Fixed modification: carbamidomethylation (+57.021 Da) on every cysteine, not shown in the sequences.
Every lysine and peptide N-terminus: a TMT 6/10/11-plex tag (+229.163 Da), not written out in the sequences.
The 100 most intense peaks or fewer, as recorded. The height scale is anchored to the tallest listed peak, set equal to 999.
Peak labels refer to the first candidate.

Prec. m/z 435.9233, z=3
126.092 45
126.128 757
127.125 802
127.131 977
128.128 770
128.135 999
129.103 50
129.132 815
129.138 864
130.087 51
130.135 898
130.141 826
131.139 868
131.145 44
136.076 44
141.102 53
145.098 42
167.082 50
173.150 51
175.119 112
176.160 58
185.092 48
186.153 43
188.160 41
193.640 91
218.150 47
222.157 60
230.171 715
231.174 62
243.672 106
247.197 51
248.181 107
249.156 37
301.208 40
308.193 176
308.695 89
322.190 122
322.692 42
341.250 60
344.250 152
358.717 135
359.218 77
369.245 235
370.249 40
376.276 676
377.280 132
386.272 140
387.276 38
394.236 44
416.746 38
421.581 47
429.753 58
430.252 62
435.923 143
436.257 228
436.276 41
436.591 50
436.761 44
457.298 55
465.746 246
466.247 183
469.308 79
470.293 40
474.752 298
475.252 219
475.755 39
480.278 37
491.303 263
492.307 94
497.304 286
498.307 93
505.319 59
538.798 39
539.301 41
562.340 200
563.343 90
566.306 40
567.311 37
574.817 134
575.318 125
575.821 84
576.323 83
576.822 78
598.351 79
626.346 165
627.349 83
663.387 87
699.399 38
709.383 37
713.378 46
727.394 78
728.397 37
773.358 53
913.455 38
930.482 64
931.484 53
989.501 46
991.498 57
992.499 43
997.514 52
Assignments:
376.276: y1+ +K
491.303: y2+ +D
562.340: y3+ +A
663.387: y4+ +T
386.272: b1+ +R
193.640: b1++
322.190: b3++ +QE
930.482: b6+ +TAD
465.746: b6++
497.304: b2-NH3+
249.156: b2-NH3++
626.346: b3-NH3+
727.394: b4-NH3+
913.455: b6-NH3+
435.923: precursor+++
230.171: tag ion
126.128: reporter
127.125: reporter
127.131: reporter
128.128: reporter
128.135: reporter
129.132: reporter
129.138: reporter
130.135: reporter
130.141: reporter
131.139: reporter
131.145: reporter
231.174: tag ion isotope
322.692: b3++ isotope
377.280: y1+ isotope
387.276: b1+ isotope
436.257: precursor+++ isotope
436.591: precursor+++ 2nd isotope
466.247: b6++ isotope
492.307: y2+ isotope
498.307: b2-NH3+ isotope
563.343: y3+ isotope
627.349: b3-NH3+ isotope
728.397: b4-NH3+ isotope
931.484: b6+ isotope
Rank 1: RQETADK
Probability: 99%
Modifications: only the fixed ones | Calculated mass: 1304.7454 Da | Mass error: +2.0 ppm | Explained intensity: 75% | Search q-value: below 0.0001 | Protein's organism: Mus musculus | Precursor neutral mass: 1304.748 Da | Residues whose order the peaks leave open: Q2-E3

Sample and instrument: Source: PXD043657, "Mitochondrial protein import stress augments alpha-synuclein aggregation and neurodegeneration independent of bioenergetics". The sample comes from Mus musculus. Conditions of this sample: material: spinal cord, Triton X-100 insoluble fraction; extract: 0.5% Triton X-100 insoluble fraction. The proteins underwent trypsin digestion. Source instrument: Orbitrap Fusion Lumos.